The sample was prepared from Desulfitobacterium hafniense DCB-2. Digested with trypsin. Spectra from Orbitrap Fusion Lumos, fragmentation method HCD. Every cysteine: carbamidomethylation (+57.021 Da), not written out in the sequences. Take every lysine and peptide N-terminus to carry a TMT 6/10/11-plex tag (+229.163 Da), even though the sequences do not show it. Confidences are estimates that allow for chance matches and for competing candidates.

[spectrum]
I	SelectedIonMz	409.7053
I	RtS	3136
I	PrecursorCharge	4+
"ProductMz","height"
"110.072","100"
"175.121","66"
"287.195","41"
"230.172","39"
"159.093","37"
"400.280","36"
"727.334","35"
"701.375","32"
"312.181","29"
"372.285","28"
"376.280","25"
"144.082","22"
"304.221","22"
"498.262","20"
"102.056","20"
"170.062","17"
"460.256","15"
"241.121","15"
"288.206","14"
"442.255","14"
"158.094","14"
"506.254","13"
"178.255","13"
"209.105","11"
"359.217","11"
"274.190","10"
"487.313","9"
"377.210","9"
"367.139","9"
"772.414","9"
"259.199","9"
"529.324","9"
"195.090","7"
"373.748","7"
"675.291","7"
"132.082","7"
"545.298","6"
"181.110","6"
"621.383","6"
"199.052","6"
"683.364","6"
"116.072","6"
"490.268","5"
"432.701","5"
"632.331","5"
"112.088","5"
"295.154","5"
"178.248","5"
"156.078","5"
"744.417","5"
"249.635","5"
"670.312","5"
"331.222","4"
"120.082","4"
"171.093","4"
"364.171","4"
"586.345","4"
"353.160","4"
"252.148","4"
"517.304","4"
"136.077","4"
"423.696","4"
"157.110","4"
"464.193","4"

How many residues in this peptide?
13 residues long.

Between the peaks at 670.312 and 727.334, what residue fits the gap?
It works out to 57.022, which fits glycine (G) (residue mass 57.021).

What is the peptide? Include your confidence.
GIEGDAHGGDWHR - very strong, 99%

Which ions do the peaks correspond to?
175.121 y1
312.181 y2
498.262 y3
249.635 y3^2
670.312 y5
727.334 y6
364.171 y6^2
432.701 y7^2
287.195 b1
400.280 b2
529.324 b3
586.345 b4
701.375 b5
772.414 b6
157.110 y1-18
158.094 y1-17
295.154 y2-17
241.121 y3-17^2
423.696 y7-18^2
683.364 b5-18
259.199 a1
372.285 a2
744.417 a6
181.110 AH-28 internal
195.090 HG internal
209.105 AH internal
367.139 HGGD internal
102.056 Imm-E
110.072 Imm-H
112.088 Imm-R-17
159.093 Imm-W
230.172 cleaved tag

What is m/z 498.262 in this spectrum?
At m/z 498.262: y3, corresponding to the last 3 residues (WHR), charge 1+.

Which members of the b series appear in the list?
b1, b2, b3, b4, b5 and b6.

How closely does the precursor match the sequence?
Calculated m/z 409.7011 implies an error of +10.3 ppm.

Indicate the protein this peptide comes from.
MOSC domain containing protein (Dhaf_1402, B8FNT3), residues 30 to 42.